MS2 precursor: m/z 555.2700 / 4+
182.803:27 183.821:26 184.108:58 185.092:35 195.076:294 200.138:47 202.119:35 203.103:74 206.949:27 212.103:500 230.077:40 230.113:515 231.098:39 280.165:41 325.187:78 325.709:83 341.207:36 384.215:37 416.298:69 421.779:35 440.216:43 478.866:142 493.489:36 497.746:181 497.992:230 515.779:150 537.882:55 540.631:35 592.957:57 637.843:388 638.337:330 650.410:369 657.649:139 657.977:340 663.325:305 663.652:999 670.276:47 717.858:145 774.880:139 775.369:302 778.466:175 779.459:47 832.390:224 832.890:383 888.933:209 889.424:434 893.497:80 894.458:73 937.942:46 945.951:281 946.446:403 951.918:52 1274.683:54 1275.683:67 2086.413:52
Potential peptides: {"TQPNLDNC(+57.02)PFHDQPHLKR as its M+1 isotope": 0.80, "TQPNLDN(+0.98)C(+57.02)PFHDQPHLKR": 0.05, "TQPN(+0.98)LDNC(+57.02)PFHDQPHLKR": 0.05}
Precursor neutral mass: 2217.051 Da (M+1 peak)
Ion assignments for the leading candidate: {"200.138": "y3-NH3^2+", "202.119": "a2", "212.103": "b2-H2O", "230.077": "internal DN", "230.113": "b2", "325.187": "internal PNL", "325.709": "y5^2+", "416.298": "y3", "440.216": "internal PNLD", "497.746": "y16^4+", "497.992": "y16^4+ M+1", "515.779": "y8^2+", "592.957": "y14^3+", "637.843": "y10^2+", "650.410": "y5", "663.325": "y16^3+", "717.858": "y11^2+", "774.880": "y12^2+", "778.466": "y6", "832.390": "y13^2+", "832.890": "y13^2+ M+1", "888.933": "y14^2+", "893.497": "y7", "945.951": "y15^2+", "946.446": "y15^2+ M+1", "1274.683": "y10", "1275.683": "y10 M+1"}

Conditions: Sample: Homo sapiens. Experimental condition: material: cerebrospinal fluid microvesicles. Proteins were cut into peptides with trypsin. These are HCD spectra.